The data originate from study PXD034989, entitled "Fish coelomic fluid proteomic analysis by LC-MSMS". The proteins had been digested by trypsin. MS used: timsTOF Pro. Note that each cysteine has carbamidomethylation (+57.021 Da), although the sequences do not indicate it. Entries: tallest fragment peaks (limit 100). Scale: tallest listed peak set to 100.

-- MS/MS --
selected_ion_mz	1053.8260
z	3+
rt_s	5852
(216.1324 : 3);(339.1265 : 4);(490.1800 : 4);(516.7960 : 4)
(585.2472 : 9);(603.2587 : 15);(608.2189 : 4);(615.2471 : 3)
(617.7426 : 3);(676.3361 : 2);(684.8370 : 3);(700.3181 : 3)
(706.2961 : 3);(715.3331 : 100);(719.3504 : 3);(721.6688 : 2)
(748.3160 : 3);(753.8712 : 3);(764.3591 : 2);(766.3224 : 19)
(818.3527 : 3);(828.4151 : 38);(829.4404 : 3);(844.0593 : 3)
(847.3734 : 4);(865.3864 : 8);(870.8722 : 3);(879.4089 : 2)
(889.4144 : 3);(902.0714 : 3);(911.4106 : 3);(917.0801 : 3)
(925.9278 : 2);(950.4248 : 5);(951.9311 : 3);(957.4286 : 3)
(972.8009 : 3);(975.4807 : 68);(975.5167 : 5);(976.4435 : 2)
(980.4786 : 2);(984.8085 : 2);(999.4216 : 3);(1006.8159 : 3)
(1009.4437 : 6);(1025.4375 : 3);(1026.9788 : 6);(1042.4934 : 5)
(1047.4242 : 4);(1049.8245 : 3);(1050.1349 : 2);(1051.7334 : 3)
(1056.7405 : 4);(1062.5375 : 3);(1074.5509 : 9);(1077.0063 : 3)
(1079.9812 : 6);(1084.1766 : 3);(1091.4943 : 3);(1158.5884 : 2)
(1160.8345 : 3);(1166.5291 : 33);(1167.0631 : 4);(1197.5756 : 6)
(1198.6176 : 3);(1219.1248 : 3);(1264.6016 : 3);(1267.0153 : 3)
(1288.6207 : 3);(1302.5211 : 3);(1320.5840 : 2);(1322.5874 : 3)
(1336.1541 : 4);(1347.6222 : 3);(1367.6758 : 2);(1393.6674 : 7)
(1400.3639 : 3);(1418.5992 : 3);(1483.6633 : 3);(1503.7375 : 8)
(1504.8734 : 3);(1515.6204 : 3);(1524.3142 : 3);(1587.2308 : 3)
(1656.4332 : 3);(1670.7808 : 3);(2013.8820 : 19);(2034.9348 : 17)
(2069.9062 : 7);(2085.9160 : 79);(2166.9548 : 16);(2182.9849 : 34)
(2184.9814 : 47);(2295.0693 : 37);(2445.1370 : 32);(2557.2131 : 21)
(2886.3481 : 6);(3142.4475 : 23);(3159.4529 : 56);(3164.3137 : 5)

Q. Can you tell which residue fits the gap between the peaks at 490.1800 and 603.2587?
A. The gap amounts to 113.0787; the matching residue is leucine or isoleucine (L/I) at residue mass 113.0841.

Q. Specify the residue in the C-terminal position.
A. Residue: arginine (R).

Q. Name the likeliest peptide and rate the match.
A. DGTTDLYVLFNAWCKDDAVFLPNEAER (0.99)

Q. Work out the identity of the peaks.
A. 715.3331 = y_6, 828.4151 = y_7, 975.4807 = y_8, 1074.5509 = y_9, 1503.7375 = y_13, 2034.9348 = y_17, 1091.4943 = y_18^2, 2295.0693 = y_19, 1197.5756 = y_20^2, 2557.2131 = y_21, 2886.3481 = y_24, 490.1800 = b_5, 603.2587 = b_6, 766.3224 = b_7, 865.3864 = b_8, 950.4248 = b_16^2, 2085.9160 = b_18, 2184.9814 = b_19, 1166.5291 = b_20^2, 2445.1370 = b_21, 951.9311 = y_16-18^2, 1009.4437 = y_17-17^2, 585.2472 = b_6-18, 748.3160 = b_7-18, 847.3734 = b_8-18, 999.4216 = b_17-17^2, 2166.9548 = b_19-18, 3159.4529 = prec

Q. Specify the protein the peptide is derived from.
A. Transglutaminase-like domain-containing protein (LOC116057795, A0A8C9YM72, Sander lucioperca), residues 119 to 145.

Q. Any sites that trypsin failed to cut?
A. 1: after K15.